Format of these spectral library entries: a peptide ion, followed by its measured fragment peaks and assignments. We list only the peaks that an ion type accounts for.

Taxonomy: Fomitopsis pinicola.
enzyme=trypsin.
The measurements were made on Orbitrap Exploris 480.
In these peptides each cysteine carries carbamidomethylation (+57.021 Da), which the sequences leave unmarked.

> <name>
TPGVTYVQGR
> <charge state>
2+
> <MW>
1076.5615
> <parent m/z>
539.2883
# m/z (Th)|I(rel)|Annotation
879.468|904|y8
822.457|250|y7
723.377|999|y6
705.361|126|y6-H2O
622.324|205|y5
488.764|365|y9++
459.268|129|y4
355.195|115|b4
256.130|209|b3
254.151|224|int(PGV)
199.107|255|b2
175.120|241|y1
171.112|493|a2
155.082|429|int(PG)
136.075|148|imm. Y
127.087|98|int(PG-CO)
Confidence: 99%

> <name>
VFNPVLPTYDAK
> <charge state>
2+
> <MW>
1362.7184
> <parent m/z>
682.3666
# m/z (Th)|I(rel)|Annotation
1117.584|101|y10
1100.563|44|y10-NH3
1003.542|507|y9
906.498|115|y8
807.422|397|y7
694.341|999|y6
676.332|77|y6-H2O
548.236|49|int(PTYDA)
502.279|113|y9++
496.238|77|y4
477.197|158|int(PTYD)
441.217|37|b4-NH3
424.257|38|int(NPVL)
361.188|113|b3
344.163|40|b3-NH3
333.178|61|y3
311.172|184|int(NPV)
310.213|81|int(PVL)
262.119|199|int(FN)
247.144|381|b2
219.149|584|a2
218.150|147|y2
212.103|64|int(NP)
197.128|186|int(PV)
169.133|187|int(PV-CO)
147.114|62|y1
136.076|62|imm. Y
129.103|56|y1-H2O
120.081|557|imm. F
Confidence: 99%